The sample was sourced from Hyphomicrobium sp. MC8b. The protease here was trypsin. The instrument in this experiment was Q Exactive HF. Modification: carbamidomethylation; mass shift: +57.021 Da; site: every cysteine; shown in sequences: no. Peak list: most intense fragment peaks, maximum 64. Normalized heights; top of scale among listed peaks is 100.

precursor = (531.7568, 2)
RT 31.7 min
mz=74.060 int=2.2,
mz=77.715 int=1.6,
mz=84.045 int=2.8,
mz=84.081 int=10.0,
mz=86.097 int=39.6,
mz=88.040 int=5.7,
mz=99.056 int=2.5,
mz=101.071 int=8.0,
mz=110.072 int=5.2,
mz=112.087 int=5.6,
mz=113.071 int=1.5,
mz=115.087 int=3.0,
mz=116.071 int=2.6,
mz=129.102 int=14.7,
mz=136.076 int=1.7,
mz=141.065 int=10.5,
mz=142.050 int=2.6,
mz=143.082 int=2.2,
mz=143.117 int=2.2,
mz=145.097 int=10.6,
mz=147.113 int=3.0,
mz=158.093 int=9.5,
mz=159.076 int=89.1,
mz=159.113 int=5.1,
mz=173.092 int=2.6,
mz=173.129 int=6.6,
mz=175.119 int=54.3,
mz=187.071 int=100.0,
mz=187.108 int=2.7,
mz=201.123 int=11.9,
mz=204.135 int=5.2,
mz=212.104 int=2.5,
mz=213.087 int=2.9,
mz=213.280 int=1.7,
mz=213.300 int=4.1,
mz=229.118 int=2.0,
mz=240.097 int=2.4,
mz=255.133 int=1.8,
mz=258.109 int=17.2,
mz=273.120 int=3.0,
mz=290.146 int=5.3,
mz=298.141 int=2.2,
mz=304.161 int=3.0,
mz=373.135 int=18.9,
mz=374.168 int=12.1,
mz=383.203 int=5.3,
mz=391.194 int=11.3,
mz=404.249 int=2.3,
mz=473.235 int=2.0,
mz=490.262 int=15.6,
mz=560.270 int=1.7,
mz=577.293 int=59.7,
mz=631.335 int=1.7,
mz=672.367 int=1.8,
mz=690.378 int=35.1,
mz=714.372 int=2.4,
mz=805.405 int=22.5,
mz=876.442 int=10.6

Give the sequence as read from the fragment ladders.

The precursor appears at m/z 531.7568 with charge 2+; its neutral mass is 1061.499 Da.

Starting from water plus a proton (19.018), the y series reads from the C-terminus:
y1 175.119: +156.101 = R
y2 290.146: +115.027 = D
y3 391.194: +101.048 = T
y4 490.262: +99.068 = V
y5 577.293: +87.031 = S
y6 690.378: +113.085 = L/I
y7 805.405: +115.027 = D
y8 876.442: +71.037 = A
Whole peptide (MH+) minus the last y ion: 186.06 = a gap consistent with W, or A + D, or E + G

b series, N-terminal end first, starting from the mass of a proton (1.007):
b(n) 187.071: +186.064 = a gap consistent with W, or A + D, or E + G
b(n) 258.109: +71.038 = A
b(n) 373.135: +115.026 = D

Combined: [186.064 Da]ADLSVTDR. These steps give only the mass of each gap. L stands for leucine or isoleucine, which have the same mass.

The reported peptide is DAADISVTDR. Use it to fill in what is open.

Gap 186.064 -> DA (186.064)
Whole peptide: calculated 1061.499 Da, measured 1061.499.

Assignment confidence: confident
Fragment assignments: immonium T (74.060), immonium L/I (86.097), a1 (88.040), immonium R-NH3 (112.087), AA-CO internal (115.087), AA internal (143.082), y1-NH3 (158.093), a2 (159.076), SV-CO internal (159.113), IS-CO internal (173.129), y1 (175.119), b2 (187.071), SV internal (187.108), IS internal (201.123), DI internal (229.118), b3-H2O (240.097), b3 (258.109), y2-NH3 (273.120), y2 (290.146), b4 (373.135), y3-NH3 (374.168), y3 (391.194), y4-NH3 (473.235), y4 (490.262), y5-NH3 (560.270), y5 (577.293), y6-H2O (672.367), y6 (690.378), y7 (805.405), y8 (876.442)